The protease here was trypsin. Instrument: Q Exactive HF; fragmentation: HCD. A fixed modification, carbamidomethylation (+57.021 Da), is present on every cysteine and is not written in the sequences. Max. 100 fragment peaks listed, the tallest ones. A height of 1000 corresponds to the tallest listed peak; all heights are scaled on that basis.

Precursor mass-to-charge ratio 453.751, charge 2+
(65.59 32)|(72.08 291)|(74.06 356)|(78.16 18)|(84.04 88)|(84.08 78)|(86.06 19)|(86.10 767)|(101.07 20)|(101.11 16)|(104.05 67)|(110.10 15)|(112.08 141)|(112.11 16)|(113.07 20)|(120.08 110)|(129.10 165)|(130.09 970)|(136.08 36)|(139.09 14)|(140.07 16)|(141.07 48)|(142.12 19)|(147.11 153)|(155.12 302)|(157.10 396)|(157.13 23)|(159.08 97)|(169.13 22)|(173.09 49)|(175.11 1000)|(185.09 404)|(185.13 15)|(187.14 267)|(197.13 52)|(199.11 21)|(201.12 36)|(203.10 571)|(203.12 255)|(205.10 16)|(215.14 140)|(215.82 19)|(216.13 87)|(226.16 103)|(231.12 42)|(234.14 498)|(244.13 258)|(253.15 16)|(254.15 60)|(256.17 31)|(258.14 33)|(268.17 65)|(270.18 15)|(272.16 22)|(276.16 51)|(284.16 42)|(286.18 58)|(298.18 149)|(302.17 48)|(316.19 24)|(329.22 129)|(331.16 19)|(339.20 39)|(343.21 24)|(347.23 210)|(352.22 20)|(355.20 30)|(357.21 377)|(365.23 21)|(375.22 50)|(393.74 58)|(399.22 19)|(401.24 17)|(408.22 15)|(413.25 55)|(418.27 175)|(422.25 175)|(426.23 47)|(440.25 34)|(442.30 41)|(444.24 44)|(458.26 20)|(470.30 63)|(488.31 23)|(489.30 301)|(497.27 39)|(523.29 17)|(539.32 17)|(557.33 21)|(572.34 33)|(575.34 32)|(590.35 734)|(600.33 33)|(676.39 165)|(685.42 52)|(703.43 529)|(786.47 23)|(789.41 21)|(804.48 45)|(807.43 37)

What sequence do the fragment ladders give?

The precursor appears at m/z 453.751 with charge 2+; its neutral mass is 905.487 Da.

The y ions, taken from the C-terminus, build up from water plus a proton (19.018):
y1 147.11: +128.09 = K
y2 276.16: +129.05 = E
y3 375.22: +99.06 = V
y4 488.31: +113.09 = L/I
y5 575.34: +87.03 = S
y6 676.39: +101.05 = T
y7 807.43: +131.04 = M
End of the y ladder to MH+: 99.06 = V

For the matched peptide, VMTSLVEK, the calculated mass is 905.489 Da. The mass differences alone cannot distinguish L from I.

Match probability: 99%
Ion assignments: V immonium = 72.08, T immonium = 74.06, E-H2O immonium = 84.04, K-NH3 immonium = 84.08, L/I immonium = 86.10, K immonium = 101.11, M immonium = 104.05, y1-H2O = 129.10, y1-NH3 = 130.09, y1 = 147.11, a2 = 203.12, b2 = 231.12, y2-H2O = 258.14, y2 = 276.16, int. TSL-H2O = 284.16, int. TSL = 302.17, y3-H2O = 357.21, y3 = 375.22, int. TSLV = 401.24, y4-H2O = 470.30, y4 = 488.31, y5-H2O = 557.33, y5 = 575.34, y6 = 676.39, y7-H2O = 789.41, y7 = 807.43
Probable co-eluting peptide: TTLTAAISK/2 at m/z 453.27, with b2 = 203.10, y2 = 234.14, b3 = 316.19, y3 = 347.23, y4 = 418.27, y5 = 489.30, y6 = 590.35, y7 = 703.43, y8 = 804.48